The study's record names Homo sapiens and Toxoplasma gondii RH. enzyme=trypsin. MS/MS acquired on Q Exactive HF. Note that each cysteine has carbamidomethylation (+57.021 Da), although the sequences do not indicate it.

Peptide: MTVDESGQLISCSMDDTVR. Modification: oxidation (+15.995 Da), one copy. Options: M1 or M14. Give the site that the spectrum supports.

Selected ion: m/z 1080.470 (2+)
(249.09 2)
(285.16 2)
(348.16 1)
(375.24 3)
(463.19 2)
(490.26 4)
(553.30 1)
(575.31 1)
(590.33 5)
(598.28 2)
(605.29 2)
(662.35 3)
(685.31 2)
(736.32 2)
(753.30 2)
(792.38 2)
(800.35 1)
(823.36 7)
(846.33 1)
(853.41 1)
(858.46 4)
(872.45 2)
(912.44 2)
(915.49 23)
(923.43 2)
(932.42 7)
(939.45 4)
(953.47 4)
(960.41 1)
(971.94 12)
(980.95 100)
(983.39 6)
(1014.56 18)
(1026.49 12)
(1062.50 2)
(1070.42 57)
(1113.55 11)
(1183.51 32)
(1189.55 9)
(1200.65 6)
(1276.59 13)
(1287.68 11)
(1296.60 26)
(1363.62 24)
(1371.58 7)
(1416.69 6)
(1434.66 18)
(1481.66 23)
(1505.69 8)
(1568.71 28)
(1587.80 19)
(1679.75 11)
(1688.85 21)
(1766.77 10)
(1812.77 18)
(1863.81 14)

M1 accounts for y9 at 1070.42, y10 at 1183.51 and y14 at 1568.71, which M14 cannot do. M[Oxidation]TVDESGQLISCSMDDTVR, with M1 as the site.

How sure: 99%
Peak annotations: 249.09 b2, 348.16 b3, 375.24 y3, 463.19 b4, 490.26 y4, 605.29 y5, 736.32 y6, 800.35 b8-64, 823.36 y7, 846.33 b8-18, 960.41 b9-17, 983.39 y8, 1070.42 y9, 1113.55 b11-64, 1183.51 y10, 1296.60 y11, 1481.66 y13, 1568.71 y14, 1679.75 y15-18, 1812.77 y16